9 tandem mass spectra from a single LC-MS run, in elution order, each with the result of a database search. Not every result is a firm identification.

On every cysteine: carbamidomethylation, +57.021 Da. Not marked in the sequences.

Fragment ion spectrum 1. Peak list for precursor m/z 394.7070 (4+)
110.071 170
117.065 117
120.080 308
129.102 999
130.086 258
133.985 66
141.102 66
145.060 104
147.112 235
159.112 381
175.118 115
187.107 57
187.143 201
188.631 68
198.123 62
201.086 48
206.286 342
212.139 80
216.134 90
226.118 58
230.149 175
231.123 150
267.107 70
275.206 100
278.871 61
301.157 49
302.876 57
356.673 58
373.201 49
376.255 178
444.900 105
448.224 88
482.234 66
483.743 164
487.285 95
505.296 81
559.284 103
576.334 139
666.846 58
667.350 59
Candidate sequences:
1) GSVSKHEFQAETKK [near certain, 99%]
Calculated mass: 1574.8053 Da; Error: -4.0 ppm
Fragment matches:
  129.102 y1-H2O
  159.112 internal-SV-CO
  120.080 imm(F)
  130.086 y1-NH3
  147.112 y1
  376.255 y3
  230.149 internal-TK
  110.071 imm(H)
  576.334 y5
  117.065 a2
  444.900 y11(3+)
  145.060 b2
  559.284 y9(2+)
  275.206 y2
  487.285 y4-H2O
  216.134 a3
  505.296 y4
  212.139 internal-TK-H2O
  267.107 internal-HE
  188.631 y3(2+)
  482.234 internal-SKHE
  667.350 y11(2+) isotope
  226.118 b3-H2O
  666.846 y11(2+)
  187.107 internal-SV
  201.086 internal-AE

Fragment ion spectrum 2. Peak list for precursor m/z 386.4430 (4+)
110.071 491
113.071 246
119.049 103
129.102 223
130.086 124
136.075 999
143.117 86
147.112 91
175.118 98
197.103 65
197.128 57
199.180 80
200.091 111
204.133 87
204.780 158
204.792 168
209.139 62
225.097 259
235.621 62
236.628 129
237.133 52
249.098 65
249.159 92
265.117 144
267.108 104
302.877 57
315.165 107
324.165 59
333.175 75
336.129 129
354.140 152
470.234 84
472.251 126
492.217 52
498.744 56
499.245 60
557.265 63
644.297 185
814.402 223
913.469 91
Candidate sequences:
1) IYESHVGISSHEGK [near certain, 99%]
Calculated mass: 1541.7474 Da; Error: -2.9 ppm
Fragment matches:
  136.075 imm(Y)
  110.071 imm(H)
  225.097 internal-SH
  129.102 y1-H2O
  814.402 y8
  644.297 y6
  354.140 internal-ESH
  336.129 internal-ESH-H2O
  130.086 y1-NH3
  315.165 y3-H2O
  267.108 internal-HE
  249.159 a2
  147.112 y1
  913.469 y9
  204.133 y2
  470.234 y4
  333.175 y3
  197.103 internal-SH-CO
  249.098 internal-HE-H2O
  557.265 y5
  209.139 internal-HV-CO
  235.621 y4(2+)
  324.165 internal-SHV
  237.133 internal-HV

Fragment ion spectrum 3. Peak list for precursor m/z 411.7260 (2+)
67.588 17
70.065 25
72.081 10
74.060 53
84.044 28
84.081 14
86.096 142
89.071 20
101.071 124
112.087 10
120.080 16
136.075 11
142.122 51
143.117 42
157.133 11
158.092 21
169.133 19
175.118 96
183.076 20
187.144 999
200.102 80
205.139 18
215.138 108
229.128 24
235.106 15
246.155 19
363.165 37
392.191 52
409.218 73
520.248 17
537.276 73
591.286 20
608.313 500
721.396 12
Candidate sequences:
1) TIAQYAR [near certain, 99%]
Calculated mass: 821.4396 Da; Error: -2.6 ppm
Fragment matches:
  187.144 a2
  608.313 y5
  86.096 imm(L/I)
  101.071 imm(Q)
  215.138 b2
  175.118 y1
  200.102 internal-AQ
  409.218 y3
  537.276 y4
  74.060 a1
  392.191 y3-NH3
  363.165 internal-AQY
  84.044 imm(Q-NH3)
  229.128 y2-NH3
  158.092 y1-NH3
  591.286 y5-NH3
  246.155 y2
  520.248 y4-NH3
  235.106 internal-YA
  721.396 y6
  136.075 imm(Y)
  112.087 imm(R-NH3)

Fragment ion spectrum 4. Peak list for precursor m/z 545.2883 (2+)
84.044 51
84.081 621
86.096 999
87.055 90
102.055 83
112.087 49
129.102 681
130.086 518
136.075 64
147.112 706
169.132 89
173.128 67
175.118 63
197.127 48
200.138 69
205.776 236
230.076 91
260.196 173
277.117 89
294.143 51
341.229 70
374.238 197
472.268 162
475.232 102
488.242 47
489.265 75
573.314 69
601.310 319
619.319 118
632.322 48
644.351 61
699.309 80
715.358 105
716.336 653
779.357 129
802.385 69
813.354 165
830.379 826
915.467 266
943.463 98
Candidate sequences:
1) RIEAMDNLK [likely, 65%]
Fragment matches:
  86.096 imm(L/I)
  830.379 b7
  147.112 y1
  129.102 y1-H2O
  716.336 b6
  84.081 imm(K-NH3)
  130.086 y1-NH3
  601.310 b5
  915.467 a8
  374.238 y3
  260.196 y2
  813.354 b7-NH3
  943.463 b8
  230.076 internal-DN
  87.055 imm(N)
  102.055 imm(E)
  699.309 b6-NH3
  489.265 y4
  802.385 a7
  573.314 a5
  84.044 imm(E-H2O)
  112.087 imm(R-NH3)

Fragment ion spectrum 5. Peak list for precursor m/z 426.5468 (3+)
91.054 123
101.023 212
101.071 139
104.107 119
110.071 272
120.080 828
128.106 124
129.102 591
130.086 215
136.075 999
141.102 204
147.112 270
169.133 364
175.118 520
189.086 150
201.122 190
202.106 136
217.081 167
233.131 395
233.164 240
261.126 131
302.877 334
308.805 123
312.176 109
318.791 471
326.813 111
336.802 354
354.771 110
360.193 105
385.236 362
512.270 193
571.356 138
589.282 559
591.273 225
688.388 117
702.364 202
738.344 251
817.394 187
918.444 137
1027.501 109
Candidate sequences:
1) M(+15.99)IVTDIYNHR [near certain, 99%]
Calculated mass: 1276.6234 Da; Error: -3.8 ppm
Fragment matches:
  136.075 imm(Y)
  589.282 y4
  175.118 y1
  233.131 a2
  110.071 imm(H)
  702.364 y5
  512.270 b5-CH4SO
  817.394 y6
  918.444 y7
  261.126 b2
  312.176 y2
  360.193 b3

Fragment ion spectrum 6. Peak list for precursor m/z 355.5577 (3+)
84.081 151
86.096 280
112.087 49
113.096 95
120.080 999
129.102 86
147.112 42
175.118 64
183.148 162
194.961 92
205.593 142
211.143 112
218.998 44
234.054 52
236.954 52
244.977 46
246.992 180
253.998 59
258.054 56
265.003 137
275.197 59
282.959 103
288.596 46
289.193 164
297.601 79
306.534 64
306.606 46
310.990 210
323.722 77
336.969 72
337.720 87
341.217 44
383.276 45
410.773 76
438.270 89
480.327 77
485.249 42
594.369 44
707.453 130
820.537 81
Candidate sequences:
1) FPLLRPPPK [near certain, 99%]
Calculated mass: 1063.6542 Da; Error: -2.8 ppm
Fragment matches:
  120.080 imm(F)
  86.096 imm(L/I)
  84.081 imm(K-NH3)
  707.453 y6
  438.270 y4
  129.102 y1-H2O
  820.537 y7
  480.327 internal-PLLR
  410.773 y7(2+)
  306.534 y8(3+)
  112.087 imm(R-NH3)
  383.276 internal-LLR
  594.369 y5
  341.217 y3
  147.112 y1

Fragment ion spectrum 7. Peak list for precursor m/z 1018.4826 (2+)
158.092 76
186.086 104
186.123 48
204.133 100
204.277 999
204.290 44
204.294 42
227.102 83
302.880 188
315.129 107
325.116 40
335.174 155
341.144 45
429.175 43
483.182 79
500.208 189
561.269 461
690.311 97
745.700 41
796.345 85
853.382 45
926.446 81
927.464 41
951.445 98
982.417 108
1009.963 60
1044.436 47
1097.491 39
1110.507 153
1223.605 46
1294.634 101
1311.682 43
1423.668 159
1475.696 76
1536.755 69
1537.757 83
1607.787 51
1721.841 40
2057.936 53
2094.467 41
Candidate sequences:
1) NAENAIEALKEYEPEMGK [near certain, 99%]
Calculated mass: 2034.9568 Da; Error: -3.0 ppm
Fragment matches:
  561.269 y5
  500.208 b5
  1423.668 y12
  335.174 y3
  1110.507 y9
  982.417 y8
  315.129 b3
  186.086 b2
  1294.634 y11
  204.133 y2
  690.311 y6
  796.345 b8-NH3
  227.102 internal-EP
  1537.757 y13 isotope
  926.446 b9
  483.182 b5-NH3
  1475.696 b13
  158.092 a2
  1536.755 y13
  1009.963 precursor-NH3(2+)
  1607.787 y14
  186.123 y2-H2O
  1223.605 y10
  853.382 y7
  429.175 b4
  1721.841 y15

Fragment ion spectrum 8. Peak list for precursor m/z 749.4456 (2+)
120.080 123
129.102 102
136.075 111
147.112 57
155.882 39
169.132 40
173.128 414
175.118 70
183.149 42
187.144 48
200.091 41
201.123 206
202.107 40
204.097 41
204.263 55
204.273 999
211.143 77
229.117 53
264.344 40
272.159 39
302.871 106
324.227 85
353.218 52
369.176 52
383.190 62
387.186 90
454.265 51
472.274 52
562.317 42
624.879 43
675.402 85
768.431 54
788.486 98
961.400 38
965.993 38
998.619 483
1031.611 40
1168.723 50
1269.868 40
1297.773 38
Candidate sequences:
1) TVEGLPLIINTSLK [near certain, 99%]
Calculated mass: 1496.8814 Da; Error: -3.2 ppm
Fragment matches:
  998.619 y9
  173.128 a2
  201.123 b2
  129.102 y1-H2O
  788.486 y7
  387.186 b4
  324.227 internal-LPL
  675.402 y6
  147.112 y1
  369.176 b4-H2O
  1168.723 y11
  562.317 y5
  1297.773 y12

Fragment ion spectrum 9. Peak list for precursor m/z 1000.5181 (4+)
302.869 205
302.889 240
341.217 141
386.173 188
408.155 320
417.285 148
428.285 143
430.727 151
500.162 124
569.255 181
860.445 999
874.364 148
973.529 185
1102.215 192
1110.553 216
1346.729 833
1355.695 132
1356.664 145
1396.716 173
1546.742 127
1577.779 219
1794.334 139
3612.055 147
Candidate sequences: unassigned

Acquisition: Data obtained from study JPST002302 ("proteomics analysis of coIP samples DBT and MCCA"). Sample: Mus musculus. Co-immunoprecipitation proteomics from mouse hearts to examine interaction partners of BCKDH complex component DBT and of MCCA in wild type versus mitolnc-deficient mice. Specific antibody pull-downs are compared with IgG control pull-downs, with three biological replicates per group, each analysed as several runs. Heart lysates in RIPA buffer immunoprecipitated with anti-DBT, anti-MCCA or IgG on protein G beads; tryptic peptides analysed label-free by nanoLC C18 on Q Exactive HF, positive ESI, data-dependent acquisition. Conditions of this sample: genotype: wild type; treatment: anti-DBT antibody pull-down. Digestion enzyme: trypsin. Peptides were fragmented with HCD.